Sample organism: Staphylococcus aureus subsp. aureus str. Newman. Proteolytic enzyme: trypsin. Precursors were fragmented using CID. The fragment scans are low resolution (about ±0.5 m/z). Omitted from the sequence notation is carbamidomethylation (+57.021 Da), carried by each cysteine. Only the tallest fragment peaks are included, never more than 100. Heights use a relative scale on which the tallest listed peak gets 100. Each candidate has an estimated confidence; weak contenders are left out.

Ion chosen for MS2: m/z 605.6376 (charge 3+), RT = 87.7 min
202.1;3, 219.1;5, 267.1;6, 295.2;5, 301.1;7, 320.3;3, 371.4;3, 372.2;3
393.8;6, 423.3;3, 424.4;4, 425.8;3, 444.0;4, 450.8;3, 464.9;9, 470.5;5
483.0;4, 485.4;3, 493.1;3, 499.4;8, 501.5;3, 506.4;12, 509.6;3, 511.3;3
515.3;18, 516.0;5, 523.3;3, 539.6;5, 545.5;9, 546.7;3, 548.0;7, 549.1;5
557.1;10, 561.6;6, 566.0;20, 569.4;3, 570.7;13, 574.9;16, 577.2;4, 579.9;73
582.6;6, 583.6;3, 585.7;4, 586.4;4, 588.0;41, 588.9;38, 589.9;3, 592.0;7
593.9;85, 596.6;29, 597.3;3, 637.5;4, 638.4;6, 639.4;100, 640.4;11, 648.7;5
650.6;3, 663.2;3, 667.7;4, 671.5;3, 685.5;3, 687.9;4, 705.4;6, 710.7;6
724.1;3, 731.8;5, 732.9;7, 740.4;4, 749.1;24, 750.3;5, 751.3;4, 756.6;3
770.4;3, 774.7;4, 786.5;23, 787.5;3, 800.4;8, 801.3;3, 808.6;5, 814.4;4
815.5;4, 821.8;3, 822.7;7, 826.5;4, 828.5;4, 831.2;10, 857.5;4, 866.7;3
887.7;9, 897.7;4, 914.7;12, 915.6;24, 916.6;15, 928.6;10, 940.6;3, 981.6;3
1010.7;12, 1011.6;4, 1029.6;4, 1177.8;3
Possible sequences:
1. YHSLIADGATFPNCLK[Label:13C(6)15N(2)] | firm, 99%
Modifications: a heavy SILAC label on K16
Backbone bonds with an ion: 8 of 15
Species: Staphylococcus aureus
Neutral mass: 1813.891 Da
Order not shown by the fragments: Y1-H2, S3-A6, P12-L15
Matched peaks:
  301.1 b2
  464.9 b9^2+
  499.4 y9-H2O^2+
  506.4 b10-H2O^2+
  515.3 b10^2+
  557.1 y10-H2O^2+
  566.0 y10^2+
  579.9 b11-H2O^2+
  639.4 y5
  640.4 y5 iso1
  685.5 b6
  749.1 y14-H2O^2+
  786.5 y6
  787.5 y6 iso1
  800.4 b7
  801.3 b7 iso1
  831.2 b15^2+
  857.5 b8
  887.7 y7
  928.6 b9
  1029.6 b10